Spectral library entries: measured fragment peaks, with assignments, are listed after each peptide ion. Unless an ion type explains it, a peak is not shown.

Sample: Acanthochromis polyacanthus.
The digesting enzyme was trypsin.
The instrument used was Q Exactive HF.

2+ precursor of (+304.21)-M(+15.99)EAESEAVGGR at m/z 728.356
102.055 4 [immonium E]
112.087 16 [immonium R-NH3]
157.109 4 [y1-H2O]
158.093 14 [y1-NH3]
175.119 50 [y1]
215.114 7 [y2-NH3]
232.139 10 [y2]
272.135 23 [y3-NH3]
289.161 25 [y3]
305.211 22 [intact tag]
371.203 9 [y4-NH3]
459.267 40 [y5]
581.289 8 [b2]
652.326 4 [b3]
675.342 37 [y7]
696.356 100 [precursor-CH4SO++]
717.367 8 [b4-CH4SO]
719.343 4 [precursor-H2O++]
781.365 8 [b4]
804.386 23 [y8]
875.421 38 [y9]
986.446 10 [y10-H2O]
1004.466 51 [y10]
1068.481 11 [b7]
Estimated probability: 99%

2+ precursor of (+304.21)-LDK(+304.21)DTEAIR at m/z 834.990
112.087 9 [immonium R-NH3]
157.109 5 [y1-H2O]
158.092 4 [y1-NH3]
175.119 100 [y1]
288.203 10 [y2]
305.210 41 [intact tag]
359.240 31 [y3]
390.299 7 [a1]
418.293 41 [b1]
488.282 6 [y4]
532.321 3 [b4-NH3++]
533.322 56 [b2]
568.827 12 [y7++]
571.320 6 [y5-H2O]
589.332 79 [y5]
704.356 8 [y6]
825.982 11 [precursor-H2O++]
826.470 12 [precursor-NH3++]
1080.651 24 [b4]
1136.657 32 [y7]
1251.682 18 [y8]
1310.732 6 [b6]
1381.760 6 [b7]
Estimated probability: 99%

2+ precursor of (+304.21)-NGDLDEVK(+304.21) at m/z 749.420
305.210 53 [intact tag]
419.253 50 [b1]
451.316 100 [y1]
476.276 11 [b2]
550.386 19 [y2]
574.275 4 [b3-NH3]
591.302 61 [b3]
661.413 5 [y3-H2O]
679.424 17 [y3]
704.390 14 [b4]
794.459 13 [y4]
801.406 3 [b5-H2O]
802.383 3 [b5-NH3]
819.411 52 [b5]
907.541 11 [y5]
920.458 5 [a6]
948.459 35 [b6]
1029.505 3 [b7-H2O]
1030.500 4 [b7-NH3]
1047.521 25 [b7]
1079.576 11 [y7]
Estimated probability: 99%

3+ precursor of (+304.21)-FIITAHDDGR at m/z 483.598
110.072 70 [immonium H]
112.087 5 [immonium R-NH3]
145.098 5 [TA-CO internal]
158.092 7 [y1-NH3]
173.091 2 [TA internal]
175.119 20 [y1]
181.109 2 [AH-CO internal]
187.144 1 [IT-CO internal]
197.129 6 [IT-H2O internal]
209.104 6 [AH internal]
215.139 2 [IT internal]
232.140 69 [y2]
253.094 8 [HD internal]
300.131 4 [y5++]
310.152 2 [TAH internal]
324.129 2 [AHD internal]
347.168 23 [y3]
368.121 4 [HDD internal]
424.284 13 [a1]
452.278 100 [b1]
462.194 17 [y4]
565.363 47 [b2]
582.227 2 [y5-NH3]
599.254 19 [y5]
670.290 15 [y6]
678.444 8 [b3]
761.485 2 [b4-H2O]
771.338 23 [y7]
884.426 6 [y8]
Estimated probability: 99%

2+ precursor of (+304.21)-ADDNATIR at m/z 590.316
112.087 16 [immonium R-NH3]
157.110 3 [y1-H2O]
158.093 18 [y1-NH3]
175.119 100 [y1]
271.176 9 [y2-NH3]
288.203 8 [y2]
305.210 24 [intact tag]
376.247 24 [b1]
389.254 3 [y3]
491.274 20 [b2]
557.306 7 [y5-NH3]
574.332 48 [y5]
606.302 17 [b3]
689.359 36 [y6]
720.348 11 [b4]
791.381 7 [b5]
804.387 12 [y7]
874.425 18 [b6-H2O]
892.434 7 [b6]
Estimated probability: 99%